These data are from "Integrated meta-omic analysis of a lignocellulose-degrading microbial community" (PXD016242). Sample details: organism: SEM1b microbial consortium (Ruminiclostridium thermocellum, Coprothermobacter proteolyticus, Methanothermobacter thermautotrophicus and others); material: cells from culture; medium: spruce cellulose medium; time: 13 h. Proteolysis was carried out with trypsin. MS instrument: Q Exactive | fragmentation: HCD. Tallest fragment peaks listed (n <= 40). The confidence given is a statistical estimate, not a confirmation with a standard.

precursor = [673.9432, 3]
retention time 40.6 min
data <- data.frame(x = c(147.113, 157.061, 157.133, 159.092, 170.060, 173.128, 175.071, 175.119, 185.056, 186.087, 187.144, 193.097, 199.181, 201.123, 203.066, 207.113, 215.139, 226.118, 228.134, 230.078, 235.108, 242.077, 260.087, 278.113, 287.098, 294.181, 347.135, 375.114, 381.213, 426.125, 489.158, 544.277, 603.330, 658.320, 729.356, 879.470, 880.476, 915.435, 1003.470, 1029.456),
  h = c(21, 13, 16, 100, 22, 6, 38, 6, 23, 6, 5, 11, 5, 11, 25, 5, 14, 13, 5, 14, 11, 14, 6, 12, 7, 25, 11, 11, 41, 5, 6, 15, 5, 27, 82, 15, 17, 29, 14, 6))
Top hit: DSGDNWDNNSWANYSFK
Reliability: 99%
Lower-ranked matches: none found
PTMs: none
Elemental formula: C88H114N24O32
Bond coverage: 11 of 16
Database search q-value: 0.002
Source protein: Carbohydrate binding family 25 (Cthe_3163, A3DK79)
Neutral mass: 2018.808 Da
Ions assigned:
y1 147.113
imm W 159.092
a2 175.071
b2-H2O 185.056
int(AN) 186.087
b2 203.066
int(SF-CO) 207.113
int(DN) 230.078
int(SF) 235.108
b3-H2O 242.077
b3 260.087
int(NY) 278.113
int(GDN) 287.098
y2 294.181
b4 375.114
y3 381.213
b5 489.158
y4 544.277
y5 658.320
y6 729.356
y7 915.435